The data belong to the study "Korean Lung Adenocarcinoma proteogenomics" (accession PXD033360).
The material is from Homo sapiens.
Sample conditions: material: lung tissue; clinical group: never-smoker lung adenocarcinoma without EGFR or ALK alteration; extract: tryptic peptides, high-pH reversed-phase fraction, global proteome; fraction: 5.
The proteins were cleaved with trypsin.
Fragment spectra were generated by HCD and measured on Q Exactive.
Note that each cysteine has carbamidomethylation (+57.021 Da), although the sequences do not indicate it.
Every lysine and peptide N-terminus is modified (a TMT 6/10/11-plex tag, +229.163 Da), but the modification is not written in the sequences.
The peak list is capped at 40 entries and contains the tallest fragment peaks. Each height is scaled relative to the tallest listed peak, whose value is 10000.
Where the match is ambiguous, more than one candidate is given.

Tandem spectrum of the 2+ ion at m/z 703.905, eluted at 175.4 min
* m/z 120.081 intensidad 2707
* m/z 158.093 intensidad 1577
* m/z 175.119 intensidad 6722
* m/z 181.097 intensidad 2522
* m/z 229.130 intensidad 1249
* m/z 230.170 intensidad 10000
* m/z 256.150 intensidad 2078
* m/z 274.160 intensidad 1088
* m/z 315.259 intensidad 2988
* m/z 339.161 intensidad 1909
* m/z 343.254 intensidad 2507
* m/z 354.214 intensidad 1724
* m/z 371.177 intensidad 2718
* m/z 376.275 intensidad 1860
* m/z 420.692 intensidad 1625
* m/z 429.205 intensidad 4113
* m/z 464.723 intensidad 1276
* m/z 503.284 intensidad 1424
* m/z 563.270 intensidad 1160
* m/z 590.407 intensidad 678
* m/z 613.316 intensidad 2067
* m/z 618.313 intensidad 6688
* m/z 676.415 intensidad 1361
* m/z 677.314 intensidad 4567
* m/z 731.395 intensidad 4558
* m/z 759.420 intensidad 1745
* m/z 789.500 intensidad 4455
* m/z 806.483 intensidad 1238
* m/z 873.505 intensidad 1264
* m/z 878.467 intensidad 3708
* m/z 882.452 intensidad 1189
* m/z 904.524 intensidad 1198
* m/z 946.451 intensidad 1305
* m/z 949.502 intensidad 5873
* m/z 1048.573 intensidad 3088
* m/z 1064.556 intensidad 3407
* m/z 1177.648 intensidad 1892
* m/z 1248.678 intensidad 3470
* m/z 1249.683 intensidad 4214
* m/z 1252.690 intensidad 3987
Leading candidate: LCDIFAVLAR, firm, 99%
Chemical formula: C61[13C]4H108N15[15N]O16S
Calculated mass: 1405.7954 Da
Bonds covered: 8 of 9
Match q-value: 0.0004
Protein's organism: Homo sapiens
Order taken from the database: L8-A9
Ion assignments:
y1 +R	175.119
y6	676.415
y7 +I	789.500
y8 +D	904.524
y9 +C	1064.556
b1 +L	343.254
b2 +C	503.284
b3 +D	618.313
b4 +I	731.395
b5 +F	878.467
b6 +A	949.502
b7 +V	1048.573
y1-NH3	158.093
y2-NH3	229.130
a1	315.259
Imm-F	120.081
cleaved tag	230.170